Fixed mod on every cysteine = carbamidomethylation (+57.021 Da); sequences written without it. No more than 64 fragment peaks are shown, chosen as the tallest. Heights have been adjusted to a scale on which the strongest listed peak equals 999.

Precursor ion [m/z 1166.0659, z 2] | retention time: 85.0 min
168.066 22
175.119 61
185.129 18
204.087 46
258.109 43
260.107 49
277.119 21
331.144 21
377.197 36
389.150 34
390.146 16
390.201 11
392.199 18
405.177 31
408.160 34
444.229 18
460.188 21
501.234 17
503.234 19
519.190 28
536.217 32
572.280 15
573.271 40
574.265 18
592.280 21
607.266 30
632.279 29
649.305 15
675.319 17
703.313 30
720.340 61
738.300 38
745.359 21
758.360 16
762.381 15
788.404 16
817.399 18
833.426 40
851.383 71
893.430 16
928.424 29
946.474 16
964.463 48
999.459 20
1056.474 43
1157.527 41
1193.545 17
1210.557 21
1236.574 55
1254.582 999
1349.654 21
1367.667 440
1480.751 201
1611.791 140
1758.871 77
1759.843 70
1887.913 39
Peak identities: 175.119: y1 +R; 377.197: y3 +AM; 928.424: y8; 999.459: y9 +A; 1056.474: y10 +G; 1157.527: y11 +T; 1254.582: y12 +P; 1367.667: y13 +L; 1480.751: y14 +I; 1611.791: y15 +M; 1758.871: y16 +F; 1887.913: y17 +E; 185.129: b2 +LA; 444.229: b4 +MQ; 573.271: b5 +E; 720.340: b6 +F; 851.383: b7 +M; 964.463: b8 +I; 1236.574: y12-H2O; 1349.654: y13-H2O; 703.313: b6-NH3; 258.109: internal QE; 260.107: internal MQ; 277.119: internal EF; 331.144: internal AMQ; 389.150: internal MQE; 390.146: internal EFM-H2O; 392.199: internal FMI; 405.177: internal QEF; 408.160: internal EFM; 460.188: internal AMQE; 501.234: internal PTGASS; 536.217: internal MQEF
Peptide call: LAMQEFMILPTGASSFTEAMR, very strong
Modified residues: none | Mass error: +2.7 ppm | Intensity explained: 83% | Bond coverage: 13 of 20 | Organism: Dreissena polymorpha | Stretches of unproven order: L1-A2, M3-Q4, S14-E18, A19-M20

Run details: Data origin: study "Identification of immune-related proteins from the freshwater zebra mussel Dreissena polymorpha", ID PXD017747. Biological source: Dreissena polymorpha. The protein sample was treated with trypsin for digestion. Measured on Q Exactive HF.